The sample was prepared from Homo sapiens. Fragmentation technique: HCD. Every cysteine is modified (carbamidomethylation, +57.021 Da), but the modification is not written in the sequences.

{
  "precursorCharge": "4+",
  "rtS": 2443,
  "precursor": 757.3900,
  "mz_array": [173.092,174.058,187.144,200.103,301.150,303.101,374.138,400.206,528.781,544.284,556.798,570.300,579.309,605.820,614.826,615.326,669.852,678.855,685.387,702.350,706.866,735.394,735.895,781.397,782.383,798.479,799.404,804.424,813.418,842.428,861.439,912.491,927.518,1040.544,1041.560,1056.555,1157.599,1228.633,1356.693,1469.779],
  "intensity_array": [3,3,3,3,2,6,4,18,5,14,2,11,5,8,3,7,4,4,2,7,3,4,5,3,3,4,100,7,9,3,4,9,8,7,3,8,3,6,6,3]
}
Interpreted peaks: TA internal = 173.092, AQ internal = 200.103, TAQ internal = 301.150, y(8)^2 = 400.206, y(5) = 544.284, y(6) = 615.326, b(12)-18^2 = 669.852, b(12)^2 = 678.855, y(7) = 702.350, y(8)-18 = 781.397, b(7)-18 = 782.383, y(8) = 799.404, y(9) = 912.491, y(10) = 1040.544, b(12) = 1356.693
Ranking:
- [Carbamyl]-EAEALSRTLDKVSLEETAQLPSAPQGSR (prob. 90%)
Formula: C126H212N38O48
Precursor mass error: -0.2 ppm
Matched intensity: 60%
Cleavages seen: 7 of 27
From protein: Partner of Y14 and mago (PYM1, Q9BRP8)
Location: 105-132
Measured neutral mass: 3025.531 Da
Stretches of unproven order: E1-V12, S13-A18, P24-R28